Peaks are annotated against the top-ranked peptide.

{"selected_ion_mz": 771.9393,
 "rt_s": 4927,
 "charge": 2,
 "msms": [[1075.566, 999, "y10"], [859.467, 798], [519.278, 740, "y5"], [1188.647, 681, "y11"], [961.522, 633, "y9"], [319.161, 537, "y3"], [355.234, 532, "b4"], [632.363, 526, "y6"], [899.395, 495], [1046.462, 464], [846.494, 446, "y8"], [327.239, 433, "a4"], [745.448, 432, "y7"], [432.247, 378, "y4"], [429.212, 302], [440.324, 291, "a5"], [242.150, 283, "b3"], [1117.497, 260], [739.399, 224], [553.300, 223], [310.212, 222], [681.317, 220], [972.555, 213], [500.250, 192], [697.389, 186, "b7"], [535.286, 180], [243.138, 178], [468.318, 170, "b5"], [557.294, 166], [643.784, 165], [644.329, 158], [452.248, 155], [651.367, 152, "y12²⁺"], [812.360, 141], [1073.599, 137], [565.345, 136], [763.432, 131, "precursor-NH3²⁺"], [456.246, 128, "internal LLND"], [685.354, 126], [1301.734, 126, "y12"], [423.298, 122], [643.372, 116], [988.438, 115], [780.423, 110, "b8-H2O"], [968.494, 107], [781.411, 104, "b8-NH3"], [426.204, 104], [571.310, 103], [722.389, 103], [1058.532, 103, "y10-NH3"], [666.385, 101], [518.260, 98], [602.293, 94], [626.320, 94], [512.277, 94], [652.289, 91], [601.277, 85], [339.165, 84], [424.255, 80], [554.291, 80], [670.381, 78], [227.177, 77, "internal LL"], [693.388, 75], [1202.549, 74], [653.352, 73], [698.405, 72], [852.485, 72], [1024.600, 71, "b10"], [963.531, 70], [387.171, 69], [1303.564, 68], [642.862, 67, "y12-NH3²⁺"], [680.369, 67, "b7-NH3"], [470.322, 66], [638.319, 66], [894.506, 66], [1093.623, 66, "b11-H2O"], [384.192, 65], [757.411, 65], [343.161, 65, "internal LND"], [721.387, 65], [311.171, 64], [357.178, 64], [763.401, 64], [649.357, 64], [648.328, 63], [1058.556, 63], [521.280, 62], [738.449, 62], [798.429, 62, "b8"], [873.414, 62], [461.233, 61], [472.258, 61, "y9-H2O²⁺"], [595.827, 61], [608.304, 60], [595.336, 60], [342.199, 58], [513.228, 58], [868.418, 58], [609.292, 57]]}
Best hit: AGLLLNDTLLSIN(+0.98)GK
Match confidence: medium, 65%
Runners-up: AGLLINDTLLSIN(+0.98)GK (very low, 30%)
The sequence fits with Ile and with Leu.
Observed mass: 1541.864 Da

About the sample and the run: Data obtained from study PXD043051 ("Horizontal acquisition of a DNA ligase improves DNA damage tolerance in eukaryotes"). Biological source: Adineta vaga. Digestion: trypsin. Spectra from timsTOF Pro.